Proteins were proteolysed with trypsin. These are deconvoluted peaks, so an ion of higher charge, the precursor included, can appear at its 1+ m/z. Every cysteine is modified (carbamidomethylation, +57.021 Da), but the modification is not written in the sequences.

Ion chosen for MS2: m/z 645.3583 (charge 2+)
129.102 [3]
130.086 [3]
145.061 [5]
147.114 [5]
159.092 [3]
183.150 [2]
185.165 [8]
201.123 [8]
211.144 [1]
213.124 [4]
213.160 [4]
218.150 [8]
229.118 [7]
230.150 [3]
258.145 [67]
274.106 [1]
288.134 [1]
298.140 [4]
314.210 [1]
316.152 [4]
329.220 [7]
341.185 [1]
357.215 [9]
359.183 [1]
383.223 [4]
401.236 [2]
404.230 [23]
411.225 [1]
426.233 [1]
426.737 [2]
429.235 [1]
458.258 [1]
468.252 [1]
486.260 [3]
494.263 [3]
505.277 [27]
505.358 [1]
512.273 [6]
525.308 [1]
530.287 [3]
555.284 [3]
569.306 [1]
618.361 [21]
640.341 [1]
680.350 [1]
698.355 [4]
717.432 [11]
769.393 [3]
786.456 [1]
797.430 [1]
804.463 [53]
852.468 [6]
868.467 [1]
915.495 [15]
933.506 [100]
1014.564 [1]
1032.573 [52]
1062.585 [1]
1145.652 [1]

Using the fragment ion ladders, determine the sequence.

Neutral precursor mass: 1288.702 Da, from m/z 645.3583 at charge 2+.

We read the y series from the C-terminus, starting from water plus a proton (19.018):
y1 147.114: +128.096 = K
y2 218.150: +71.036 = A
y3 404.230: +186.080 = W
y4 505.277: +101.047 = T
y5 618.361: +113.084 = L/I
y6 717.432: +99.071 = V
y7 804.463: +87.031 = S
y8 933.506: +129.043 = E
y9 1032.573: +99.067 = V
y10 1145.652: +113.079 = L/I
Delta mass, final y ion to intact peptide (MH+): 144.06 = a gap (could be G + S, in either order)

Take a proton (1.007) as the start and read the b series from the N-terminus:
b2 145.061: +144.054 = a gap (could be G + S, in either order)
b3 258.145: +113.084 = L/I
b4 357.215: +99.070 = V
b5 486.260: +129.045 = E

The steps fix [gap 144.054]LVESVLTWAK, where a mass stands for residues that they leave open. Read L as L or I.

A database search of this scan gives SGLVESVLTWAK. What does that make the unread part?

The gap of 144.054 is SG, calculated 144.053.
The whole peptide comes to 1288.703 Da, against 1288.702 measured.

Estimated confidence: confident, 99%
Peak labels: 129.10 is y1-H2O; 130.09 is y1-NH3; 145.06 is b2; 147.11 is y1; 159.09 is immonium W; 185.17 is internal LV-CO; 201.12 is y2-NH3; 213.16 is internal LV; 218.15 is y2; 229.12 is internal VE; 230.15 is a3; 258.15 is b3; 288.13 is internal TW; 298.14 is internal VES-H2O; 314.21 is internal VLT; 316.15 is internal VES; 329.22 is a4; 357.22 is b4; 404.23 is y3; 429.24 is internal LVES; 486.26 is b5; 505.28 is y4; 555.28 is b6-H2O; 618.36 is y5; 717.43 is y6; 786.46 is y7-H2O; 804.46 is y7; 915.50 is y8-H2O; 933.51 is y8; 1014.56 is y9-H2O; 1032.57 is y9; 1145.65 is y10